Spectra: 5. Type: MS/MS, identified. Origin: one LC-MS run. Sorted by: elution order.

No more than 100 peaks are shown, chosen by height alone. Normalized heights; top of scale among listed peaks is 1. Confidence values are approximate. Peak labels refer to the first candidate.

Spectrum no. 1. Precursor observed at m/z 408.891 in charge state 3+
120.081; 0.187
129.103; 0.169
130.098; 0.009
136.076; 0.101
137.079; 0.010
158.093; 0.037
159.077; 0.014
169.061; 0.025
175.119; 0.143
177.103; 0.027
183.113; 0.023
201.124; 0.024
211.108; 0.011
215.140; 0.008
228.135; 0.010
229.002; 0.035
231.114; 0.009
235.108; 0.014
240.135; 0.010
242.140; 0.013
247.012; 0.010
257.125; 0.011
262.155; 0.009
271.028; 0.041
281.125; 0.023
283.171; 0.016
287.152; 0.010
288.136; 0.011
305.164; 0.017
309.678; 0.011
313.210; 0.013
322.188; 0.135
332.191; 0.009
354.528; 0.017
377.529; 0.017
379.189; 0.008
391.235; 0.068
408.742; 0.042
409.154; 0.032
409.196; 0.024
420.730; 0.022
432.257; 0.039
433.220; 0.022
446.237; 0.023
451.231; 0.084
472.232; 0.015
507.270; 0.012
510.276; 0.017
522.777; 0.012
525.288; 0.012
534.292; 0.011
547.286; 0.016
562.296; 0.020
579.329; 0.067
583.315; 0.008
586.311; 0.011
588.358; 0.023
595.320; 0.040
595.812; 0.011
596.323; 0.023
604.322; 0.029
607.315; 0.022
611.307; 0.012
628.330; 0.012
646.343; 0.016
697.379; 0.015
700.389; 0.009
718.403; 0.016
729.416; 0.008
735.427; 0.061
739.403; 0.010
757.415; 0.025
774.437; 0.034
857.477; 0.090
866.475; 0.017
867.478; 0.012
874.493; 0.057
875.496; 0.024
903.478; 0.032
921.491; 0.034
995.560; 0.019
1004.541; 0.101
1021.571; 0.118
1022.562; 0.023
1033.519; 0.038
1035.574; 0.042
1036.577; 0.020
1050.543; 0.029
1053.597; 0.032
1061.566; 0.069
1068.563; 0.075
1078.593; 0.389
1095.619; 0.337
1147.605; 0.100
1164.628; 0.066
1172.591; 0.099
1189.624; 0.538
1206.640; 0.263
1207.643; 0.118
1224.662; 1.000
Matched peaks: parent 1224.662 | y8-NH3 1078.593 | y8 1095.619 | immonium F 120.081 | y1 175.119 | y2 322.188 | y7-NH3 1021.571 | y3 451.231 | y4 579.329 | y5 735.427 | b8-NH3 1033.519 | y1-NH3 158.093 | b6 774.437 | b7 903.478 | b8 1050.543 | b6-NH3 757.415 | b2-H2O 169.061 | y3-H2O 433.220 | y4-NH3 562.296 | y2-NH3 305.164 | b5 646.343 | y5-NH3 718.403 | b4-H2O 472.232 | a2 159.077 | b5-H2O 628.330
Best candidate: EGFRRKEFR
Match confidence: 99%
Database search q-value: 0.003

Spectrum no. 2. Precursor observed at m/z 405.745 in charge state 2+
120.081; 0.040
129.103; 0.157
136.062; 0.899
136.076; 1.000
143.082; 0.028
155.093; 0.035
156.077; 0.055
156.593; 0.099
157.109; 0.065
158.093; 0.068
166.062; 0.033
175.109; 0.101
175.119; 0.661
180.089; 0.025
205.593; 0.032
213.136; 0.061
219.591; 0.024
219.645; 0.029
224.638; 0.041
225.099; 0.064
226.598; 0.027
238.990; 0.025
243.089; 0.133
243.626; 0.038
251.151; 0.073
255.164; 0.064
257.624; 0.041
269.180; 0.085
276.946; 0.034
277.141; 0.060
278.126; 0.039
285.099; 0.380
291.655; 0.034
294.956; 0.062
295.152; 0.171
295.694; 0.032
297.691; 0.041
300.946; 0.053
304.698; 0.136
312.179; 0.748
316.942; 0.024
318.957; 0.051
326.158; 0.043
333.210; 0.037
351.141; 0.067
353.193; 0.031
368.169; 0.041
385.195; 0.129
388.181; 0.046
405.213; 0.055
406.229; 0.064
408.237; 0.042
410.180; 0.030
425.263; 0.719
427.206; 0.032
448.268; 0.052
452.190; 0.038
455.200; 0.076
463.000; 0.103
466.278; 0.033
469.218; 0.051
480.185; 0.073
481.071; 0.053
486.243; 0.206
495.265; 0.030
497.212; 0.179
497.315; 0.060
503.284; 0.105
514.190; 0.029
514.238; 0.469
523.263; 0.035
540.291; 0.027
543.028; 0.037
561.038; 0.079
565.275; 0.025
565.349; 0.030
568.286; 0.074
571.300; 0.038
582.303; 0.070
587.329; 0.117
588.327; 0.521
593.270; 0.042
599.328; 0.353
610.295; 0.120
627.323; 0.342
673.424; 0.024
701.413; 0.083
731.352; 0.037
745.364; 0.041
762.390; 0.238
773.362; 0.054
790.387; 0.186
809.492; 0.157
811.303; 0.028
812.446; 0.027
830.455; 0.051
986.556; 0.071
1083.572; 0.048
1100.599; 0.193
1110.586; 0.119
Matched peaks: y2 175.109 | b2 225.099 | b4-H2O 448.268 | b4-H2O 2+ 224.638 | b4 466.278 | b3 353.193 | b5 565.349 | y7 673.424
Best candidate: HSKIVAGV
Match confidence: 90%
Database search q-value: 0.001
From protein: Proteolipid protein 2 (PLP2, Q04941)

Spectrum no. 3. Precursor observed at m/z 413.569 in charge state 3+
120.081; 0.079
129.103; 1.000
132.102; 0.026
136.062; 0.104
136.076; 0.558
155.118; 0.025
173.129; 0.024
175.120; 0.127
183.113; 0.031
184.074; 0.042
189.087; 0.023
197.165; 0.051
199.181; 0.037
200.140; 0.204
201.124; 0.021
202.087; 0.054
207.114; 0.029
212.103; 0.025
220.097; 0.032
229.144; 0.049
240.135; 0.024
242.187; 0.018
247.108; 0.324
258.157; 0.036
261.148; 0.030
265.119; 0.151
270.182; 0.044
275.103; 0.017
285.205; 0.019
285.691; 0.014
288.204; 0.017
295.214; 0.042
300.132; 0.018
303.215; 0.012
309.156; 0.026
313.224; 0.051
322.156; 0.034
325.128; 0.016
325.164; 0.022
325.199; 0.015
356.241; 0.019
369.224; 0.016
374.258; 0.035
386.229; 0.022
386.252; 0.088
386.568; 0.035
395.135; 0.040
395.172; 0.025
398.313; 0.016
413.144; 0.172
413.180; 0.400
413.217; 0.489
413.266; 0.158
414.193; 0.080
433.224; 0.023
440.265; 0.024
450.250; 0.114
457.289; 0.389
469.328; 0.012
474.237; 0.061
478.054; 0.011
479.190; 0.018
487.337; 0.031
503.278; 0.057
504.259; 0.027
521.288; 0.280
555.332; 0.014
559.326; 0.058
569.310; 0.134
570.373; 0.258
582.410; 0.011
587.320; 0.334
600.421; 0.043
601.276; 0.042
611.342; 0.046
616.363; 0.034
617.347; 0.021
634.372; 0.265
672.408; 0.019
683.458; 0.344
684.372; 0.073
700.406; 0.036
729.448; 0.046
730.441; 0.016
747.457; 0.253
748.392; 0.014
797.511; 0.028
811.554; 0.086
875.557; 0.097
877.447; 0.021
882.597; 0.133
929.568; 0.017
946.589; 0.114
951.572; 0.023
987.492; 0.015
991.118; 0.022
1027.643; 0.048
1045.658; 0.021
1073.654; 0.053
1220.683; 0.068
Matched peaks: immonium Y 136.076 | y4-CH4SO 457.289 | y6-CH4SO 683.458 | b5-H2O 587.320 | y4 521.288 | y5 634.372 | y5-CH4SO 570.373 | y6 747.457 | a2 265.119 | y8-CH4SO 882.597 | y3 450.250 | y8 946.589 | y7 875.557 | y3-CH4SO 386.252 | y7-CH4SO 811.554 | b4-H2O 474.237 | y4-H2O 503.278 | b9 1073.654 | internal AKL 313.224 | b6-H2O 700.406 | y2-CH4SO 258.157 | y2 322.156 | y4 2+ 261.148 | y4-NH3 504.259 | y3-NH3 433.224 | b7-H2O 2+ 386.229 | a9 1045.658 | y5-NH3 617.347 | internal AKR 356.241 | b2-H2O 275.103 | y8-NH3 929.568 | y9 2+ 555.332 | internal LAKR 469.328
Best candidate: EYAKLLAKRM(+15.99)
Match confidence: 99%
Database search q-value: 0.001
From protein: Small ribosomal subunit protein eS6 (RPS6, P62753)

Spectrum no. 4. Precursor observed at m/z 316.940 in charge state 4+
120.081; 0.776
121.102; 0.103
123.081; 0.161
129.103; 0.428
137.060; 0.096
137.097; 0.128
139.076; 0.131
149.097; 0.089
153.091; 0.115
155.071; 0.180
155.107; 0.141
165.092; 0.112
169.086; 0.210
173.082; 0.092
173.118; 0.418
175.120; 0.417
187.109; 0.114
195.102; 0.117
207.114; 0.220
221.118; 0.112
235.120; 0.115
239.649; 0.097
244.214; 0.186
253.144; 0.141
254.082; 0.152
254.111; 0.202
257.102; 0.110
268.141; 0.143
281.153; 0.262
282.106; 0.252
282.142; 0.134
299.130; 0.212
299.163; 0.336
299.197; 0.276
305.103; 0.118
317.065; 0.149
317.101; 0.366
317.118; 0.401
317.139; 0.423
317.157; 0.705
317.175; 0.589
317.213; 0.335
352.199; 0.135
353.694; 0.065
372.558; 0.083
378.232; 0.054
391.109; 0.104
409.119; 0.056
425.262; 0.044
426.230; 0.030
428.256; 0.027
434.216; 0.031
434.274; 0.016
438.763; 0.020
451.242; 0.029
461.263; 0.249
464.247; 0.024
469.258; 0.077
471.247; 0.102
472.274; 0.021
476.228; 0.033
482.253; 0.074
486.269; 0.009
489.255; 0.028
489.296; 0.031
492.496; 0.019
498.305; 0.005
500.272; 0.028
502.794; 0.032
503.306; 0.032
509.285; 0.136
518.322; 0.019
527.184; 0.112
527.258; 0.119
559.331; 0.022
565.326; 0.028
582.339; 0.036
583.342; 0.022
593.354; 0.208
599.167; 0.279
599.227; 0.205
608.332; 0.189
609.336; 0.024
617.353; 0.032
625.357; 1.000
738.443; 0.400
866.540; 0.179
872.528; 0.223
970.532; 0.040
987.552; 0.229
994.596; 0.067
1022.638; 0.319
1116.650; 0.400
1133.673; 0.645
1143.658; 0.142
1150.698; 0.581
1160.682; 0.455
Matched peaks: y4 625.357 | immonium F 120.081 | y8-NH3 1133.673 | y8 1150.698 | y1 175.120 | y5 738.443 | y7 1022.638 | y3-NH3 461.263 | y4-NH3 608.332 | y6 866.540 | y3 2+ 239.649 | y6-NH3 2+ 425.262 | y7-NH3 2+ 503.306 | y4-NH3 13C 609.336
Best candidate: NQRKLFFRR
Match confidence: 99%
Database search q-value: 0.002

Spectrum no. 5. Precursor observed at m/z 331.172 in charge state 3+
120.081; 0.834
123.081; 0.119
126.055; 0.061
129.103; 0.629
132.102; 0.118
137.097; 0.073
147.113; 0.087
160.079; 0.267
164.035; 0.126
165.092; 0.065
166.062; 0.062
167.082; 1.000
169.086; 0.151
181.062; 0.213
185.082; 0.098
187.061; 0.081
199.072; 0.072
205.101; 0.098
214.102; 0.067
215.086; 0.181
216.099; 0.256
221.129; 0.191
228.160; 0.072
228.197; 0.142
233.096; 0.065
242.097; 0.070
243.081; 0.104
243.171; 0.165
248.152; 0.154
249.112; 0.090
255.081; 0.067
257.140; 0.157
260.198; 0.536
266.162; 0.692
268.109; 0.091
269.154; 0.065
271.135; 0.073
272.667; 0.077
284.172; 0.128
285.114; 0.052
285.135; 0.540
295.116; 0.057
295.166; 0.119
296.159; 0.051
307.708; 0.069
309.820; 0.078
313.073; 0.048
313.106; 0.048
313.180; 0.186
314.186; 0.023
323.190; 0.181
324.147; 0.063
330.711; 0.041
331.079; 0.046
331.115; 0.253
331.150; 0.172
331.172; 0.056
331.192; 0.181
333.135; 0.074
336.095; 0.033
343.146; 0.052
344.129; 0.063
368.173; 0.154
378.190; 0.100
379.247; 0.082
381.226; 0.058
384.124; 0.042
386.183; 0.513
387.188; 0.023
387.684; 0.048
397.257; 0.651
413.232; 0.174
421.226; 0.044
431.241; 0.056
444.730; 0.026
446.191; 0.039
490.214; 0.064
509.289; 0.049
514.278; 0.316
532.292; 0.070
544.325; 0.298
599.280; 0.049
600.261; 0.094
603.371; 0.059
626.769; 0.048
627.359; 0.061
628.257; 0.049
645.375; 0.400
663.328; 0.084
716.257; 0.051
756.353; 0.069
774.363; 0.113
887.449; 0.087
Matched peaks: immonium F 120.081 | y3 397.257 | y2 260.198 | internal TFH 386.183 | y5 645.375 | internal TFHK 514.278 | y4 544.325 | b2 216.099 | y5 2+ 323.190 | internal FHK 413.232 | y2-NH3 243.171 | internal TFH-H2O 368.173 | y1 132.102 | y7-NH3 887.449 | y3-H2O 379.247 | y4 2+ 272.667 | b2-NH3 199.072 | y5-H2O 627.359 | parent 3+ 331.172 | internal TFH 13C 387.188
Best candidate: SQMTFHKI
Match confidence: 99%
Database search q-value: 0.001
From protein: Tyrosine-protein kinase JAK3 (JAK3, P52333)

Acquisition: Sample organism: Homo sapiens. Proteogenomic study of the MHC class I immunopeptidome of primary non-small cell lung cancer tumors, using sample-specific RNA-seq databases to identify MHC I-associated peptides and classify them as mutated or unmutated tumor antigens. All runs are tumor samples from individual patients, some injected twice, with no treatment or control groups. The sample: material: lung tumor tissue; clinical group: non-small cell lung carcinoma; extract: MHC class I immunoprecipitation (W6/32), eluted peptides. Note that the peptides were measured with no protease digestion. Acquisition was done on orbitrap.